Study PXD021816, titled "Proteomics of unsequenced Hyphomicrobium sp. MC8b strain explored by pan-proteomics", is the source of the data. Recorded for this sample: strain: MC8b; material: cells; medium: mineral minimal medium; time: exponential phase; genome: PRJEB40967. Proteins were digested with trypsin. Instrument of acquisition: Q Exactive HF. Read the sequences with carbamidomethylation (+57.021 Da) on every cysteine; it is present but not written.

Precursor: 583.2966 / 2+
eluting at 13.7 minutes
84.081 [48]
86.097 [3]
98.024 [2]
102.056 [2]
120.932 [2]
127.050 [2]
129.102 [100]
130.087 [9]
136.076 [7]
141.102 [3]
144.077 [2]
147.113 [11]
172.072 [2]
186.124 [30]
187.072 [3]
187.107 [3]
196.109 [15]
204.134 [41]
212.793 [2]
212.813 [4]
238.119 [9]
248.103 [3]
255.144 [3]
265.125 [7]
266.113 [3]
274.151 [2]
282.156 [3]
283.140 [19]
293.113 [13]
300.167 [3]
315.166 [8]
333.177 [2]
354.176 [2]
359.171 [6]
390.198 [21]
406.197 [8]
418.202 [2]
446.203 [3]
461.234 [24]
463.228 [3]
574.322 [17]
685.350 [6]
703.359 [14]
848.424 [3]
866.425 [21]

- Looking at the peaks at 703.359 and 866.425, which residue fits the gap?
  Observed difference: 163.066. Matching residue: tyrosine (Y). Residue mass: 163.063.

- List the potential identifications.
  * NGKYELAGEGK (confidence 99%)

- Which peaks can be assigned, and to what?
  147.113 = y1; 204.134 = y2; 333.177 = y3; 390.198 = y4; 461.234 = y5; 574.322 = y6; 703.359 = y7; 866.425 = y8; 172.072 = b2; 300.167 = b3; 463.228 = b4; 129.102 = y1-H2O; 130.087 = y1-NH3; 186.124 = y2-H2O; 187.107 = y2-NH3; 315.166 = y3-H2O; 685.350 = y7-H2O; 848.424 = y8-H2O; 282.156 = b3-H2O; 283.140 = b3-NH3; 446.203 = b4-NH3; 144.077 = a2; 187.072 = int(GE); 293.113 = int(YE); 406.197 = int(YEL); 84.081 = immonium K-NH3; 86.097 = immonium L/I; 102.056 = immonium E; 136.076 = immonium Y

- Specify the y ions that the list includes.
  y1, y2, y3, y4, y5, y6, y7 and y8.

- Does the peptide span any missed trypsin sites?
  missed=1; after K3.

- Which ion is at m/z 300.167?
  The identity of the m/z 300.167 peak is b3: the first 3 residues (NGK), charge 1+.